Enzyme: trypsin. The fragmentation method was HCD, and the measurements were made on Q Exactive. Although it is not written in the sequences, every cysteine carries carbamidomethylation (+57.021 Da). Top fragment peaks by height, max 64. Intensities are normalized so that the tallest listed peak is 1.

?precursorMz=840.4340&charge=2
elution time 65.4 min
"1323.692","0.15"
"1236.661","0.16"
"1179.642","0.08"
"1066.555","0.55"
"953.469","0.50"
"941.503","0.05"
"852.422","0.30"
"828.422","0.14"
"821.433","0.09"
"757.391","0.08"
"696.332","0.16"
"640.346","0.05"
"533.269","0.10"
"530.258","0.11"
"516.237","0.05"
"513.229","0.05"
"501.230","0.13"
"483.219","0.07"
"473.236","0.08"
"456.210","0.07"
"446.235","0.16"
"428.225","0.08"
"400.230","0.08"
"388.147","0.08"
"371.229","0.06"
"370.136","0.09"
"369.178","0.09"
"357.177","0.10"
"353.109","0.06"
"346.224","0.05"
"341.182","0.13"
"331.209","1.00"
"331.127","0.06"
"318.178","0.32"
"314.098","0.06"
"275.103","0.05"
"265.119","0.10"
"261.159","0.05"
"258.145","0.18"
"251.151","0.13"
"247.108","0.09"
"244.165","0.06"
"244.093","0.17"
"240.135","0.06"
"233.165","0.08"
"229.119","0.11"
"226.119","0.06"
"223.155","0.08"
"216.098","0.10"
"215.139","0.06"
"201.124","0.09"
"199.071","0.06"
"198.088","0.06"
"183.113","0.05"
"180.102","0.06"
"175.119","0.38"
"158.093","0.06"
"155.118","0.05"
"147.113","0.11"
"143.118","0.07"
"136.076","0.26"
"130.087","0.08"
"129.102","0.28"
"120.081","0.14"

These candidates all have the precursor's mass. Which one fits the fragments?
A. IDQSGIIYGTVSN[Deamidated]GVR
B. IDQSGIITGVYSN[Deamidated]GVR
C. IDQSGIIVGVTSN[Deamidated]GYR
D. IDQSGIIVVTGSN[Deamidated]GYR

Candidate B. Matched b and y ions stand at 12 for A, 14 for B, 9 for C and 9 for D.

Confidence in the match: 0.98
Fragment matches:
m/z 175.119: y1
m/z 331.209: y3
m/z 446.235: y4
m/z 533.269: y5
m/z 696.332: y6
m/z 852.422: y8
m/z 953.469: y9
m/z 1066.555: y10
m/z 1179.642: y11
m/z 1236.661: y12
m/z 1323.692: y13
m/z 229.119: b2
m/z 357.177: b3
m/z 501.230: b5
m/z 158.093: y1-NH3
m/z 428.225: y4-H2O
m/z 516.237: y5-NH3
m/z 483.219: b5-H2O
m/z 201.124: a2
m/z 473.236: a5
m/z 198.088: internal QS-H2O
m/z 215.139: internal IT
m/z 216.098: internal QS
m/z 240.135: internal SGI-H2O
m/z 244.093: internal DQ
m/z 258.145: internal SGI
m/z 331.127: internal DQS
m/z 371.229: internal SGII
m/z 388.147: internal DQSG
m/z 136.076: Y immonium